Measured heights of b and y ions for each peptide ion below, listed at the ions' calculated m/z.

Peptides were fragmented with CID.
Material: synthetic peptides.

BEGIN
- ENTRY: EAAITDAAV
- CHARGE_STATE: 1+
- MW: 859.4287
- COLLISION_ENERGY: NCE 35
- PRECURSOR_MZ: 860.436
743.36;100 "b8"
672.32;37 "b7"
660.36;2 "y7"
601.28;7 "b6"
589.32;3 "y6"
486.26;3 "b5"
476.24;6 "y5"
385.21;2 "b4"
272.12;1 "b3"
END

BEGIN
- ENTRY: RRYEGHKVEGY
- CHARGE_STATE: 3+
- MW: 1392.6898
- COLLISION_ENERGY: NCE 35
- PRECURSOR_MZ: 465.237
799.40;2 "b6"
789.39;6 "y7"
732.37;1 "y6"
662.34;2 "b5"
606.82;38 "b10²⁺"
605.32;3 "b4"
595.31;7 "y5"
578.30;100 "b9²⁺"
541.25;2 "y9²⁺"
513.78;49 "b8²⁺"
476.27;3 "b3"
459.72;62 "y8²⁺"
400.20;39 "b6²⁺"
395.20;13 "y7²⁺"
368.15;5 "y3"
331.67;11 "b5²⁺"
313.21;2 "b2"
303.16;13 "b4²⁺"
239.10;29 "y2"
182.08;35 "y1"
157.11;2 "b2²⁺"
END

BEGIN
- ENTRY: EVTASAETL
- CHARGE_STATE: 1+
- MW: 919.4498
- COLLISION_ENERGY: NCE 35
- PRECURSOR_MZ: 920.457
789.36;100 "b8"
688.31;80 "b7"
591.30;18 "y6"
559.27;32 "b6"
520.26;14 "y5"
488.24;8 "b5"
433.23;1 "y4"
401.20;5 "b4"
330.17;6 "b3"
END

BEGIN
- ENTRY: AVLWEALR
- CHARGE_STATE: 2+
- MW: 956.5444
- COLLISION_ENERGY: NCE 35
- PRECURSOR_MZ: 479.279
787.45;57 "y6"
783.44;5 "b7"
674.36;59 "y5"
670.36;5 "b6"
599.32;6 "b5"
488.28;32 "y4"
470.28;29 "b4"
443.76;3 "y7²⁺"
394.23;100 "y6²⁺"
359.24;12 "y3"
337.68;1 "y5²⁺"
288.20;7 "y2"
284.20;18 "b3"
175.12;4 "y1"
171.11;18 "b2"
END

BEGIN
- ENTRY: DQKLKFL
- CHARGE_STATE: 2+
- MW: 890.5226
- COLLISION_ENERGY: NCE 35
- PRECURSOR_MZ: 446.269
760.44;7 "b6"
648.44;44 "y5"
613.37;18 "b5"
520.35;20 "y4"
485.27;20 "b4"
407.27;25 "y3"
388.76;100 "y6²⁺"
380.72;74 "b6²⁺"
372.19;15 "b3"
324.73;3 "y5²⁺"
279.17;30 "y2"
244.09;20 "b2"
132.10;2 "y1"
END

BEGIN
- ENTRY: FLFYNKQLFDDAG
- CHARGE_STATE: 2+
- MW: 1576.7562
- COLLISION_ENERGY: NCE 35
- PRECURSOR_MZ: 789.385
1317.61;22 "y11"
1316.67;6 "b10"
1201.64;31 "b9"
1170.54;16 "y10"
1054.57;24 "b8"
1007.48;37 "y9"
941.49;15 "b7"
893.44;14 "y8"
813.43;10 "b6"
765.34;20 "y7"
751.87;100 "b12²⁺"
715.85;51 "y12²⁺"
685.33;9 "b5"
659.31;32 "y11²⁺"
658.84;21 "b10²⁺"
637.28;16 "y6"
601.32;4 "b9²⁺"
585.77;3 "y10²⁺"
571.29;27 "b4"
524.20;14 "y5"
408.23;9 "b3"
407.22;1 "b6²⁺"
377.13;3 "y4"
261.16;5 "b2"
END

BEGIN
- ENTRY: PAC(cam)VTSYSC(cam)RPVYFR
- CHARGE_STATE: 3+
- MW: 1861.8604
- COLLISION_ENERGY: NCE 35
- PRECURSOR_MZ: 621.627
883.41;43 "y14²⁺"
847.89;100 "y13²⁺"
767.88;49 "y12²⁺"
718.34;66 "y11²⁺"
681.37;6 "y5"
667.82;15 "y10²⁺"
624.30;3 "y9²⁺"
591.76;4 "b10²⁺"
542.77;7 "y8²⁺"
529.24;3 "b5"
499.26;3 "y7²⁺"
428.20;7 "b4"
329.13;19 "b3"
END

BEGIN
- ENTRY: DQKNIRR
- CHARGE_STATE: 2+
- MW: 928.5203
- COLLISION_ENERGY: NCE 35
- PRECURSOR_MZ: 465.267
755.42;5 "b6"
558.35;2 "y4"
444.30;3 "y3"
407.75;100 "y6²⁺"
343.72;3 "y5²⁺"
175.12;5 "y1"
END

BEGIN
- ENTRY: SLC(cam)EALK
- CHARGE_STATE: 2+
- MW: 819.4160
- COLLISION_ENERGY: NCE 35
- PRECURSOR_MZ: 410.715
674.32;5 "b6"
620.31;100 "y5"
561.23;2 "b5"
460.28;7 "y4"
367.20;3 "y6²⁺"
361.15;3 "b3"
331.23;2 "y3"
310.66;8 "y5²⁺"
260.20;2 "y2"
201.12;26 "b2"
147.11;3 "y1"
END

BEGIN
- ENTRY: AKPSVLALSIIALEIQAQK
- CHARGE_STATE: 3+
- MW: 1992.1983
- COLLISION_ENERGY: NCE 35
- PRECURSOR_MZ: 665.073
1519.95;2 "b15"
1277.82;1 "b13"
1164.74;8 "b12"
1126.68;2 "y10"
1093.70;6 "b11"
1013.60;13 "y9"
980.61;11 "b10"
961.59;2 "y18²⁺"
924.05;97 "b18²⁺"
900.51;26 "y8"
897.54;31 "y17²⁺"
867.53;29 "b9"
860.02;25 "b17²⁺"
829.48;46 "y7"
824.51;100 "b16²⁺"
805.50;10 "y15²⁺"
780.50;10 "b8"
760.48;34 "b15²⁺"
755.96;6 "y14²⁺"
716.39;49 "y6"
703.93;55 "b14²⁺"
699.42;17 "y13²⁺"
639.41;39 "b13²⁺"
607.36;13 "y11²⁺"
596.38;16 "b6"
587.35;55 "y5"
582.87;50 "b12²⁺"
547.35;8 "b11²⁺"
507.30;10 "y9²⁺"
490.81;10 "b10²⁺"
483.29;5 "b5"
474.27;48 "y4"
450.76;5 "y8²⁺"
434.27;3 "b9²⁺"
415.24;6 "y7²⁺"
390.75;3 "b8²⁺"
384.22;3 "b4"
358.70;2 "y6²⁺"
346.21;31 "y3"
334.21;2 "b7²⁺"
298.69;4 "b6²⁺"
294.18;1 "y5²⁺"
275.17;6 "y2"
242.15;3 "b5²⁺"
200.14;6 "b2"
END

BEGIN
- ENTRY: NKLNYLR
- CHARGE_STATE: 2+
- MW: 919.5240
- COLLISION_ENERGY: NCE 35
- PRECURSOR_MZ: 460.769
746.42;5 "b6"
678.39;100 "y5"
633.34;3 "b5"
565.31;52 "y4"
470.27;2 "b4"
451.27;38 "y3"
403.75;26 "y6²⁺"
356.23;20 "b3"
339.70;6 "y5²⁺"
288.20;5 "y2"
283.16;3 "y4²⁺"
243.15;18 "b2"
175.12;5 "y1"
END

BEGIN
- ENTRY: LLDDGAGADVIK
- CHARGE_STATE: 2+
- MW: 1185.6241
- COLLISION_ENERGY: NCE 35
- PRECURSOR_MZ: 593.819
1073.55;3 "y11"
1040.53;8 "b11"
960.46;100 "y10"
927.44;5 "b10"
845.44;18 "y9"
828.37;4 "b9"
730.41;23 "y8"
713.35;4 "b8"
673.39;11 "y7"
642.31;2 "b7"
602.35;30 "y6"
585.29;46 "b6"
545.33;5 "y5"
537.28;7 "y11²⁺"
514.25;4 "b5"
480.74;2 "y10²⁺"
474.29;8 "y4"
457.23;12 "b4"
359.27;4 "y3"
342.20;8 "b3"
260.20;4 "y2"
227.18;16 "b2"
END

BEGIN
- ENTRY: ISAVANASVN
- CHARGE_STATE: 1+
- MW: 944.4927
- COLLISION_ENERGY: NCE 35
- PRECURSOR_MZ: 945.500
813.45;100 "b9"
745.38;6 "y8"
714.38;21 "b8"
674.35;6 "y7"
627.35;21 "b7"
575.28;13 "y6"
556.31;8 "b6"
504.24;10 "y5"
442.27;2 "b5"
END